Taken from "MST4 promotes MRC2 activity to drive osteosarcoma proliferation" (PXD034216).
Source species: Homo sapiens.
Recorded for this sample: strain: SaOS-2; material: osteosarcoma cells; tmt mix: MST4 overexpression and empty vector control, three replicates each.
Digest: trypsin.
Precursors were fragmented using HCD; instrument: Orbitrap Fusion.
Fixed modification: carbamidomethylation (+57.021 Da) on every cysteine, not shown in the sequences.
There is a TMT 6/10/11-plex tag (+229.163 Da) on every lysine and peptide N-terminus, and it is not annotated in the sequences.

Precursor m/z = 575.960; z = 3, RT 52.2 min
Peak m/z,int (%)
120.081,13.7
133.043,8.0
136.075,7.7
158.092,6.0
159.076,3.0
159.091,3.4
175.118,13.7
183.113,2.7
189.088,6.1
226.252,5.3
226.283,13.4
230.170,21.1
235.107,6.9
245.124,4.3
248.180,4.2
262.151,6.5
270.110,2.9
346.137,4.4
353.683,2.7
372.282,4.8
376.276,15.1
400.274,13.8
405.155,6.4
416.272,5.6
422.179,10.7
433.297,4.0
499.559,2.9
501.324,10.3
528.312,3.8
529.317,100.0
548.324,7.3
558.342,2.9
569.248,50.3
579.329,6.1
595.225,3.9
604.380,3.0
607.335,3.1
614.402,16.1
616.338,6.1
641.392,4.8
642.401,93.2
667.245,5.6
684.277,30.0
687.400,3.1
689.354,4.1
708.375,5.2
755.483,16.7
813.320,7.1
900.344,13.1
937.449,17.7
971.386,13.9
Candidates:
#1 GLELIASEN[+0.9840]FCSR (high)
Mods: deamidation on N9 | Intensity explained: 75% | Bonds covered: 11 of 12 | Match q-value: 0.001 | Neutral mass: 1724.858 Da | Stretches of unproven order: G1-L2
Peak annotations:
529.317  b3+
642.401  b4+
569.248  y4+
684.277  y5+
230.170  cleaved tag
755.483  b5+
614.402  a4+
971.386  y8+
400.274  b2+
175.118  y1+
120.081  immonium F
900.344  y7+
422.179  y3+
501.324  a3+
133.043  immonium C(cam)
813.320  y6+
262.151  y2+
405.155  y3-NH3+
158.092  y1-NH3+
667.245  y5-NH3+
372.282  a2+
245.124  y2-NH3+
159.076  int AS